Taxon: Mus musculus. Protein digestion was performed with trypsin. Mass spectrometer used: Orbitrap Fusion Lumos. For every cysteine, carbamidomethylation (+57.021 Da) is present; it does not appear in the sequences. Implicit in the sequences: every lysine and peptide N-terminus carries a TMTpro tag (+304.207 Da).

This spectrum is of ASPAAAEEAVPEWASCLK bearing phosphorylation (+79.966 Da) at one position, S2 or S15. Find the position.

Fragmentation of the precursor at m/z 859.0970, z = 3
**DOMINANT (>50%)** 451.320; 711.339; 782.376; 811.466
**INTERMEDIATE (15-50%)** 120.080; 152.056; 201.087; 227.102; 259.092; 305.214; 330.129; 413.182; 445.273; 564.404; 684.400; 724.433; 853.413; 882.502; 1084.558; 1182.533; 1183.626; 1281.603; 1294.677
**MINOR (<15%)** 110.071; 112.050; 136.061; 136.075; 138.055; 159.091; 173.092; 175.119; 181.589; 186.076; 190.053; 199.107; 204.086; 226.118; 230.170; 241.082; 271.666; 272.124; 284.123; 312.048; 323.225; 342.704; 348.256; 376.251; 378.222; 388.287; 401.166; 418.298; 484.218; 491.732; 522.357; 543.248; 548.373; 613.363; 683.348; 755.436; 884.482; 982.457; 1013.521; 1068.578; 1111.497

The signal assigned to b4+ at 711.339, b5+ at 782.376 and y4+ at 811.466 is compatible with S2 and not with S15. The modification lies on S2, hence AS(+79.97)PAAAEEAVPEWASCLK.

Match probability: 99%
Ion assignments: 782.376 (b5+), 451.320 (y1+), 711.339 (b4+), 811.466 (y4+), 1294.677 (y8+), 853.413 (b6+), 564.404 (y2+), 445.273 (b2-H3PO4+), 227.102 (internal PE), 201.087 (internal AE), 1084.558 (b9-H3PO4+), 882.502 (y5+), 724.433 (y3+), 330.129 (internal AEE), 305.214 (intact tag), 1182.533 (b9+), 1183.626 (b10-H3PO4+), 684.400 (b5-H3PO4+), 413.182 (internal PEW), 1281.603 (b10+), 259.092 (internal EE), 1013.521 (b8-H3PO4+), 1068.578 (y6+), 241.082 (internal EE-H2O), 755.436 (b6-H3PO4+), 1111.497 (b8+), 199.107 (internal PE-CO), 982.457 (b7+), 159.091 (imm W), 376.251 (b1+), 613.363 (b4-H3PO4+), 484.218 (internal PEWA), 401.166 (internal AAEE), 173.092 (internal AE-CO), 543.248 (b2+), 884.482 (b7-H3PO4+), 348.256 (a1+), 683.348 (a4+), 272.124 (internal AAE)